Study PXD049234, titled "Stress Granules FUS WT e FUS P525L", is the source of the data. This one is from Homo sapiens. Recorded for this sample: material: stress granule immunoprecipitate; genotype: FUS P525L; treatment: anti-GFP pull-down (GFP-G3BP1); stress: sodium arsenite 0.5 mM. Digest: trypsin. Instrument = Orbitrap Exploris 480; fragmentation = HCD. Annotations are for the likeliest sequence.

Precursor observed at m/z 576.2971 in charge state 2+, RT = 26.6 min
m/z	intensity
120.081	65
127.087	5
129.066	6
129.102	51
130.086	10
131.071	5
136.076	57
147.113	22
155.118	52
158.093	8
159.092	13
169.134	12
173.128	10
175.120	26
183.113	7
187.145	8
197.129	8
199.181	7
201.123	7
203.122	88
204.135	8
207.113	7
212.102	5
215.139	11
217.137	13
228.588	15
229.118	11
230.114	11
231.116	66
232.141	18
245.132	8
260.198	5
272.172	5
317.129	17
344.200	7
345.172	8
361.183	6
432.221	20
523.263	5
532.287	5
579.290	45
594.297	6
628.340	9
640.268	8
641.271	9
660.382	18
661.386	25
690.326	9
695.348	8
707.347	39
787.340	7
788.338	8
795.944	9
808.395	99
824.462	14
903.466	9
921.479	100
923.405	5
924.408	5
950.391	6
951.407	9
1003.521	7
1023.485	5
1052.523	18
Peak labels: 921.479 (y(8)), 808.395 (y(7)), 203.122 (a(2)), 231.116 (b(2)), 120.081 (Imm-F), 579.290 (y(5)), 707.347 (y(6)), 175.120 (y(1)), 432.221 (y(4)), 1052.523 (y(9)), 232.141 (y(2)), 217.137 (ML-CO internal), 230.114 (TQ internal), 215.139 (LT internal), 903.466 (y(8)-H2O), 690.326 (y(6)-NH3), 245.132 (ML internal), 187.145 (LT-CO internal), 158.093 (y(1)-NH3), 197.129 (LT-H2O internal), 345.172 (y(6)-H2O^2+), 344.200 (b(3)), 361.183 (y(3)), 212.102 (TQ-H2O internal)
Sequence: VMLTQFAEGR
Chance of being right: 0.99
Molecular formula: C50H82N14O15S | Monoisotopic mass: 1150.5805 Da | Precursor error: -0.7 ppm | Explained intensity: 58% | Cleavages seen: 9 of 9 | Taxon: Homo sapiens | Precursor neutral mass: 1150.580 Da | Order not shown by the fragments: none